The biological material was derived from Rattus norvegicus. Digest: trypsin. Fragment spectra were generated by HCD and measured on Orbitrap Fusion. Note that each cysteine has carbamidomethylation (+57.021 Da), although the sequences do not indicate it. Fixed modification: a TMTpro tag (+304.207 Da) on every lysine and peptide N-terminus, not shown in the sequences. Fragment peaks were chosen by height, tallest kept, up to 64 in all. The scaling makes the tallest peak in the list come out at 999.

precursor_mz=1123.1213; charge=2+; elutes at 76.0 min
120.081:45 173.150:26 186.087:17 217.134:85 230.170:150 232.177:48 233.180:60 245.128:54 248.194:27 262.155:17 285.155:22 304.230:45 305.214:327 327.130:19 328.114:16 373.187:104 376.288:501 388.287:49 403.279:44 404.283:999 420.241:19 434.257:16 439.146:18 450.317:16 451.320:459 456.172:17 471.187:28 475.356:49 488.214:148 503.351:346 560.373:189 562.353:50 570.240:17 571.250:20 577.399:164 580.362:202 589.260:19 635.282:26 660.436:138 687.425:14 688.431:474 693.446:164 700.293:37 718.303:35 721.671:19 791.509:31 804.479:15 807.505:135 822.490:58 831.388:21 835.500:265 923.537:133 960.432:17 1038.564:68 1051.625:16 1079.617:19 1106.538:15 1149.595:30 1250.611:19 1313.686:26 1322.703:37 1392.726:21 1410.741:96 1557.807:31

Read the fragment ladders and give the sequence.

The neutral mass of the precursor (m/z 1123.1213, 2+) is 2244.228 Da.

y series, C-terminal residue first, counted from water plus a proton (19.018):
y1 451.320: +432.302 = K(+304.21)
y2 580.362: +129.042 = E
y3 693.446: +113.084 = L/I
y4 822.490: +129.044 = E
y5 923.537: +101.047 = T
y6 1038.564: +115.027 = D
y8 1313.686: +275.122 = maybe F + Q; order not shown
y9 1410.741: +97.055 = P
y10 1557.807: +147.066 = F
Last y ion to whole peptide (MH+): 687.43 = a stretch of undetermined residues

With a proton (1.007) as the starting point, the b ladder from the N-terminus reads:
b1 404.283: +403.276 = V with the terminal +304.21
b2 503.351: +99.068 = V
b3 560.373: +57.022 = G
b4 688.431: +128.058 = Q
b5 835.500: +147.069 = F
b7 1079.617: +244.117 = maybe F + P, or L/I + M; order not shown
b9 1322.703: +243.086 = maybe D + Q, or E + N, or G + W; order not shown

b 1079.617 plus y 1313.686 differs from the neutral mass plus two protons by 147.06 = F
b 1079.617 plus y 1038.564 differs from the neutral mass plus two protons by 128.06 = Q

The peptide comes out as VVGQFPFQDTELEK, calculated mass 2244.229 Da. The steps do not tell L from I, so the letters chosen there are not shown by the ladders.

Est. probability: 0.99
Peaks accounted for: b1 (404.283), a1 (376.288), b4 (688.431), y1 (451.320), b2 (503.351), whole tag (305.214), b5 (835.500), y2 (580.362), b3 (560.373), y3 (693.446), internal-PFQD (488.214), a4 (660.436), a5 (807.505), y5 (923.537), internal-QFP (373.187), y9 (1410.741), internal-FP-CO (217.134), y6 (1038.564), y4 (822.490), internal-FP (245.128), y2-H2O (562.353), a2 (475.356), immonium F (120.081), b9 (1322.703), internal-PFQDTE (718.303), y10 (1557.807), y7-NH3 (1149.595), y8 (1313.686), internal-VGQ (285.155), y9-H2O (1392.726), b7 (1079.617), internal-PFQDT (589.260), internal-GQ (186.087), a7 (1051.625), y4-H2O (804.479)